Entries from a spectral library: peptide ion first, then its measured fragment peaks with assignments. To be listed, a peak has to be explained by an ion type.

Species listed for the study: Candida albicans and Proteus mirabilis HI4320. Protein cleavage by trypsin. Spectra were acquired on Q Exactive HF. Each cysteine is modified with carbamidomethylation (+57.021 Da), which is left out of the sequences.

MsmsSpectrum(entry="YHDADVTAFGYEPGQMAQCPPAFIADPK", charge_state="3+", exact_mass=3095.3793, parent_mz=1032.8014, MZ=[120.081, 129.102, 130.086, 136.075, 147.113, 155.081, 172.108, 186.087, 200.103, 226.154, 244.165, 253.092, 266.149, 283.140, 301.129, 316.165, 331.142, 359.192, 413.217, 416.155, 430.230, 439.156, 485.217, 487.195, 526.301, 543.315, 584.210, 597.338, 602.218, 613.271, 615.312, 673.294, 690.379, 701.288, 784.323, 802.334, 855.359, 873.377, 955.524, 1020.438, 1077.461, 1115.556, 1226.593, 1240.511, 1314.638, 1369.565], relInt=[18, 16, 6, 29, 14, 10, 20, 7, 8, 13, 100, 6, 12, 75, 27, 8, 9, 6, 16, 14, 11, 10, 11, 7, 16, 8, 7, 10, 22, 12, 13, 9, 8, 25, 10, 8, 14, 24, 62, 16, 11, 14, 6, 10, 7, 17], ion=["imm F", "y1-H2O", "y1-NH3", "imm Y", "y1", "internal PG", "internal AQ-CO", "internal GQ", "internal AQ", "y2-H2O", "y2", "internal HD", "internal PPA", "internal PGQ", "b2", "internal PAF", "internal QMA", "y3", "internal PPAF", "b3", "y4", "internal HDAD", "internal PGQMA", "b4", "internal PPAFI", "y5", "b5-H2O", "internal PPAFIA", "b5", "internal PGQMAQ", "internal PAFIAD", "a6", "y6", "b6", "b7-H2O", "b7", "b8-H2O", "b8", "y9", "b9", "b10", "y10", "y11-NH3", "b11", "y12", "b12"])
Probability correct: 99%

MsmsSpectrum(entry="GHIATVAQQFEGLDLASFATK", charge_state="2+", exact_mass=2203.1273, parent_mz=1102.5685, MZ=[120.081, 129.102, 130.087, 147.112, 167.093, 173.092, 173.128, 195.088, 201.124, 219.115, 229.118, 230.149, 248.160, 257.124, 280.176, 286.140, 290.160, 306.145, 308.172, 319.198, 328.160, 334.140, 343.197, 379.208, 462.245, 466.269, 480.255, 551.327, 553.300, 561.314, 579.327, 606.320, 624.339, 632.352, 650.365, 737.423, 778.416, 852.442, 906.487, 965.518, 1022.551, 1151.594, 1298.657], relInt=[9, 7, 4, 7, 15, 2, 2, 100, 3, 2, 3, 3, 11, 2, 4, 4, 7, 3, 51, 11, 5, 3, 3, 21, 21, 9, 12, 5, 15, 21, 11, 2, 8, 4, 9, 10, 5, 6, 4, 2, 7, 3, 4], ion=["imm F", "y1-H2O", "y1-NH3", "y1", "a2", "internal AT", "internal TV-CO", "b2", "internal TV", "internal FA", "internal LD", "y2-H2O", "y2", "internal QQ", "a3", "internal GLD", "b3-H2O", "internal ASF", "b3", "y3", "internal AQQ", "internal FEG", "internal ATVA", "b4", "b5-H2O", "y4", "b5", "a6", "y5", "b6-H2O", "b6", "y6-H2O", "y6", "b7-H2O", "b7", "y7", "b8", "y8", "b9", "y9", "y10", "y11", "y12"])
Probability correct: 99%

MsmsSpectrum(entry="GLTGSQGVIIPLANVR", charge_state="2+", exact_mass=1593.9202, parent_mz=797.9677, MZ=[143.118, 159.077, 171.113, 175.118, 186.087, 197.129, 198.086, 215.138, 216.098, 272.166, 282.182, 388.228, 652.377, 669.403, 782.486, 895.571, 994.635, 1051.657], relInt=[24, 12, 18, 34, 10, 9, 8, 11, 12, 12, 11, 8, 15, 100, 36, 73, 17, 39], ion=["a2", "internal TG", "b2", "y1", "internal QG", "internal LT-H2O", "internal SQ-H2O", "internal LT", "internal SQ", "b3", "internal PLA", "y3", "y6-NH3", "y6", "y7", "y8", "y9", "y10"])
Probability correct: 99%

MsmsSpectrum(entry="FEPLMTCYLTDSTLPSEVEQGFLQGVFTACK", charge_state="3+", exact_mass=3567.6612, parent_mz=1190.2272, MZ=[120.081, 129.102, 130.086, 133.043, 136.075, 147.112, 157.097, 167.081, 183.149, 185.091, 186.089, 211.143, 217.082, 242.149, 249.123, 277.119, 289.133, 296.125, 307.143, 314.134, 342.184, 378.180, 413.203, 443.234, 479.227, 542.241, 603.264, 618.295, 626.296, 719.337, 725.362, 766.327, 893.412, 910.445, 1023.530, 1042.431, 1155.518, 1170.592, 1227.615, 1338.636, 1484.716, 1896.904], relInt=[60, 22, 18, 15, 14, 31, 18, 29, 38, 36, 14, 47, 18, 15, 33, 39, 18, 64, 97, 78, 24, 61, 57, 22, 79, 32, 13, 19, 100, 19, 19, 16, 38, 32, 46, 14, 13, 21, 48, 19, 20, 14], ion=["imm F", "y1-H2O", "y1-NH3", "imm C(cam)", "imm Y", "y1", "internal GV", "internal PS-H2O", "internal PL-CO", "internal PS", "internal QG", "internal PL", "internal TD", "internal LQ", "a2", "b2", "y2-H2O", "internal PSE-H2O", "y2", "internal PSE", "internal PLM", "y3", "internal PSEV", "internal PLMT", "y4", "internal PSEVE", "internal PLMTC", "b5", "y5", "b6", "y6", "internal PLMTCY", "y8-NH3", "y8", "y9", "b8", "b9", "y10", "y11", "y12-NH3", "y13", "y17"])
Probability correct: 99%

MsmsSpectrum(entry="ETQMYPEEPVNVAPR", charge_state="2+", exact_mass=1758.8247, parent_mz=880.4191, MZ=[136.076, 175.119, 197.129, 199.109, 212.103, 213.086, 227.103, 230.113, 232.111, 255.146, 260.106, 267.116, 272.172, 295.110, 311.172, 341.146, 343.208, 356.146, 359.156, 361.154, 410.241, 442.277, 472.184, 481.277, 490.194, 539.294, 552.265, 556.321, 752.442, 765.379, 992.519, 1010.520, 1090.555, 1107.580, 1270.643], relInt=[18, 9, 2, 5, 6, 11, 9, 14, 4, 4, 7, 8, 15, 5, 6, 61, 12, 10, 40, 3, 7, 4, 5, 6, 7, 3, 3, 4, 37, 5, 3, 7, 3, 100, 14], ion=["imm Y", "y1", "internal PV", "internal PE-CO", "internal TQ-H2O", "b2-H2O", "internal PE", "internal TQ", "internal QM-CO", "y2-NH3", "internal QM", "internal MY-CO", "y2", "internal MY", "internal PVN", "b3-H2O", "y3", "internal PEE", "b3", "internal TQM", "internal PVNV", "y4", "b4-H2O", "internal PVNVA", "b4", "y5-NH3", "internal PEEPV", "y5", "y7", "y13++", "y9-H2O", "y9", "y10-NH3", "y10", "y11"])
Probability correct: 99%

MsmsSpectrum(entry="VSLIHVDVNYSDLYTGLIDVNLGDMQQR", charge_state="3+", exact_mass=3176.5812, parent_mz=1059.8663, MZ=[136.076, 175.119, 200.140, 228.135, 550.336, 562.276, 649.411, 734.325, 764.430, 830.392, 847.404, 863.487, 961.450, 977.537, 1140.598, 1175.546, 1288.627, 1342.644], relInt=[100, 25, 11, 14, 22, 57, 18, 45, 17, 14, 21, 15, 36, 26, 14, 44, 27, 14], ion=["imm Y", "y1", "internal NL-CO", "internal NL", "b5", "y4", "b6", "y6", "b7", "y7-NH3", "y7", "b8", "y8", "b9", "b10", "y10", "y11", "b12"])
Probability correct: 99%